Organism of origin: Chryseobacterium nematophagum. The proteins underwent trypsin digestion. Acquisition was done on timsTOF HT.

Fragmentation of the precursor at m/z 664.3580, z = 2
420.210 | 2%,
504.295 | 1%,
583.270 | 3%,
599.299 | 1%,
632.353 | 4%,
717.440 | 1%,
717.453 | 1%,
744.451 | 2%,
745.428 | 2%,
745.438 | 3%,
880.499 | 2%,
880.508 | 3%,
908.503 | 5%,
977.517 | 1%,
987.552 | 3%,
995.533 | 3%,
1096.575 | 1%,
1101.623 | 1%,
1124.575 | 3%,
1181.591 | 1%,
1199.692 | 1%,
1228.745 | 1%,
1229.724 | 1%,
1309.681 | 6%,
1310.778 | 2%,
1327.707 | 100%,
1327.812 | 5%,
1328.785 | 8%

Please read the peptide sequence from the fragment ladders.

Taking the precursor at m/z 664.3580 with its charge of 2+, we get a neutral mass of 1326.701 Da.

Reading from the N-terminal end, the b series starts at a proton (1.007):
b? 504.295: +503.288 = a gap, not read here
b? 632.353: +128.058 = Q
b? 745.438: +113.085 = L/I
b? 908.503: +163.065 = Y
b? 995.533: +87.030 = S
b? 1124.575: +129.042 = E
b? 1181.591: +57.016 = G
MH+ less water exceeds the last b ion by 128.11, corresponding to K

These singly charged ions give only part of the sequence: (503.288 Da)QLYSEGK. Each L may be isoleucine.

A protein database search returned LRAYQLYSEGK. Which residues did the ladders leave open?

503.288 = LRAY (calculated 503.286)
Peptide mass: 1326.693 Da (calculated).

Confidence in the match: secure
What each peak is: y4 = 420.210, b4 = 504.295, y5 = 583.270, y10-NH3++ = 599.299, b5 = 632.353, a6 = 717.440, b6 = 745.438, a7 = 880.508, b7 = 908.503, b8-H2O = 977.517, b8 = 995.533, a9 = 1096.575, b9 = 1124.575, b10 = 1181.591, p = 1327.707